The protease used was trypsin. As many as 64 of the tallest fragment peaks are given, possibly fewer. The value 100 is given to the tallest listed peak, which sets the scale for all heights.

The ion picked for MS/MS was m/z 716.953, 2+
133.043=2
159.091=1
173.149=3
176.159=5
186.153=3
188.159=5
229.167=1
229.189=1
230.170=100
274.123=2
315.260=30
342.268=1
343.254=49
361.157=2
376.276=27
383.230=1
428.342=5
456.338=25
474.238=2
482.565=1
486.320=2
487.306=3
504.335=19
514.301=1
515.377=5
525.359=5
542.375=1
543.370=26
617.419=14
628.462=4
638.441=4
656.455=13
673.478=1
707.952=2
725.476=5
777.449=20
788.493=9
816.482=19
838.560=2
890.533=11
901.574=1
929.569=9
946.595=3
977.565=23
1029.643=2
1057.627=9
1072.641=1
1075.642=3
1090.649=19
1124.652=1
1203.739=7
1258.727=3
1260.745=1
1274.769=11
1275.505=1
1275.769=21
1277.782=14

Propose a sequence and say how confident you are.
{"[TMT6plex]-LLSLC[Carbamidomethyl]LQK[TMT6plex]": "very strong, 99%"}

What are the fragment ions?
tag ion (230.170); b1 (343.254); a1 (315.260); y1 (376.276); b3 (543.370); b2 (456.338); y6 (977.565); y4 (777.449); y7 (1090.649); y2 (504.335); b5 (816.482); y3 (617.419); b4 (656.455); y5 (890.533); b6 (929.569); a5 (788.493); b7 (1057.627); a3 (515.377); b3-H2O (525.359); a2 (428.342); a4 (628.462); b4-H2O (638.441); y2-NH3 (487.306); internal-SLC[Carbamidomethyl] (361.157); internal-LC[Carbamidomethyl] (274.123); internal-LSLC[Carbamidomethyl] (474.238); immonium C(cam) (133.043); y2-H2O (486.320); precursor-H2O++ (707.952); a6 (901.574); y7-H2O (1072.641)

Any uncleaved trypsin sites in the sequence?
None were missed.